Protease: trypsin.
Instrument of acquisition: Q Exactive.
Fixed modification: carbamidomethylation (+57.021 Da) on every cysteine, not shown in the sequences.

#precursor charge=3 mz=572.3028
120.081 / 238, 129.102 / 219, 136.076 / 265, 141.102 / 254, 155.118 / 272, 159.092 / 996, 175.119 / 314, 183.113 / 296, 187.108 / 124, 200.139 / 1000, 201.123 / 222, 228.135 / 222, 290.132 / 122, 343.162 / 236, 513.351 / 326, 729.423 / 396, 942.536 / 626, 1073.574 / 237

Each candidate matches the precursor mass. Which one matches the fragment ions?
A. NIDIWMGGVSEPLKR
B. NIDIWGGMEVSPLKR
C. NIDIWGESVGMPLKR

A
b and y ions with a match: 7 for A, 5 for B and 5 for C.

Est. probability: 99%
Marked peaks: 159.09 = imm. W, 175.12 = y1+, 187.11 = internal VS, 200.14 = a2+, 228.14 = b2+, 343.16 = b3+, 513.35 = y4+, 729.42 = y6+, 942.54 = y9+, 1073.57 = y10+